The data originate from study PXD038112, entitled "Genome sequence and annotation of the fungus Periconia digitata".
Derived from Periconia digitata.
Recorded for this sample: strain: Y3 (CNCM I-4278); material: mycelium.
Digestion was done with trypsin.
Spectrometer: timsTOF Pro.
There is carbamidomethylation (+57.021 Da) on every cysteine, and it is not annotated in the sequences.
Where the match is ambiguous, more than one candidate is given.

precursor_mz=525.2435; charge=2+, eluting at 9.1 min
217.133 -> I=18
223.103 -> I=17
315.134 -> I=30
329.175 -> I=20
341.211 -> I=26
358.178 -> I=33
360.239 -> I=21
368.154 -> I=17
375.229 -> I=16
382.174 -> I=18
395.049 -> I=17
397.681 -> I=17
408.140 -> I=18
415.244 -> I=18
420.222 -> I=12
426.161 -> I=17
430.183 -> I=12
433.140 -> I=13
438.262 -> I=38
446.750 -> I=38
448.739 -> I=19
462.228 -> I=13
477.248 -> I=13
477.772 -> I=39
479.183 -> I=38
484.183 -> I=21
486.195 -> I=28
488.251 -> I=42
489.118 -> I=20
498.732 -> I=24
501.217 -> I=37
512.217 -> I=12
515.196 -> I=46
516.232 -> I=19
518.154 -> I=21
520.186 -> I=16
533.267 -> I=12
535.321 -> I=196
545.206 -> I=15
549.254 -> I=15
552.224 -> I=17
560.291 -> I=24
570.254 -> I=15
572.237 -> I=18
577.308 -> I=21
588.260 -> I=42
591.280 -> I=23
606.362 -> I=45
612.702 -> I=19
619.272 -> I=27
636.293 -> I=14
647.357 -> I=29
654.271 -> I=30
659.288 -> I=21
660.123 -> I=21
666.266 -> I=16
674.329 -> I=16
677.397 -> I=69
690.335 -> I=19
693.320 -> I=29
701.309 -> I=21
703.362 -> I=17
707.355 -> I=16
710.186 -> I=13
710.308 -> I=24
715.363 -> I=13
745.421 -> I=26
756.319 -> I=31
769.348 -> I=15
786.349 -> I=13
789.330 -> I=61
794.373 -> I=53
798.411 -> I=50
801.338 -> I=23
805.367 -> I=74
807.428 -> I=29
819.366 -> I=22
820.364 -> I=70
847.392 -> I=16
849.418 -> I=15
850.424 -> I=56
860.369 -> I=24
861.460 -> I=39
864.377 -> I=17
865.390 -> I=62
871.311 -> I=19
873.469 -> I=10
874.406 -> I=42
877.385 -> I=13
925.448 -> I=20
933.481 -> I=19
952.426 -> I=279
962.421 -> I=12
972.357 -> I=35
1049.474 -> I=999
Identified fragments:
462.228 → y3+
549.254 → y4+
636.293 → y5+
693.320 → y6+
794.373 → y7+
397.681 → y7++
865.390 → y8+
952.426 → y9+
501.217 → b6+
588.260 → b7+
619.272 → y5-NH3+
847.392 → y8-H2O+
570.254 → b7-H2O+
756.319 → b8-H2O+
516.232 → prec-H2O++
1049.474 → prec+
Candidate peptides:
1. PSATGSSWEK, probability 99%
Molecular formula: C45H68N12O17
Calculated monoisotopic mass: 1048.4825 Da
Precursor mass error: -9.6 ppm
Share of listed intensity explained: 44%
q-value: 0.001
Species: Periconia digitata
Measured neutral mass: 1048.472 Da